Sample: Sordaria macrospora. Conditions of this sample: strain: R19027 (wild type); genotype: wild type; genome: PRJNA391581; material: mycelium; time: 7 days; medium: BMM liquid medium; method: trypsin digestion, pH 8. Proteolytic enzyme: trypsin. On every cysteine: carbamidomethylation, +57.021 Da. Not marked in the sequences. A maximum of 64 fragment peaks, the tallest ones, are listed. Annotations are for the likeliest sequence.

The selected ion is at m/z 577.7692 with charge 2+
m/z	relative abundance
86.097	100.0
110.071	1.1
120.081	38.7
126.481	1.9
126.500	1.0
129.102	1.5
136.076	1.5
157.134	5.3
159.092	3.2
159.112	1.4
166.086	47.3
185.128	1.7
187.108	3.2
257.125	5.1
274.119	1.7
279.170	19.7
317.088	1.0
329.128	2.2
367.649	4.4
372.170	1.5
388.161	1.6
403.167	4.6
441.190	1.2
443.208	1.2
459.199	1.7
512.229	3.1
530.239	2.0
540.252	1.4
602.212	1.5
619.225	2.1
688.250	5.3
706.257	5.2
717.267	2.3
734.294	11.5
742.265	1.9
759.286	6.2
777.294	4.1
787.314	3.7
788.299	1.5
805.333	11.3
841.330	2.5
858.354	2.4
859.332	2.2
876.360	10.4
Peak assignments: y1 +F at 166.086, y2 +I at 279.170, b2 +VS at 187.108, b6 at 734.294, b7 +A at 805.333, b8 +A at 876.360, b3-H2O at 329.128, b6-NH3 at 717.267, b7-H2O at 787.314, b7-NH3 at 788.299, b8-H2O at 858.354, b8-NH3 at 859.332, a2 at 159.112, internal-AI-CO at 157.134, internal-AI at 185.128, internal-NAA at 257.125, internal-SW at 274.119, internal-SWN at 388.161, internal-SWNA at 459.199, Imm-L/I at 86.097, Imm-F at 120.081, Imm-W at 159.092
Possible sequences:
1) VSCSWNAAIF (99%)
Modifications: only the fixed ones; Theoretical neutral mass: 1153.5226 Da; Error: +1.1 ppm; Explained intensity: 83%; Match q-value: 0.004; Taxon: Sordaria macrospora; Measured neutral mass: 1153.524 Da; Peptide ends: one end was not made by the enzyme; Residues whose order the peaks leave open: V1-S2, C3-N6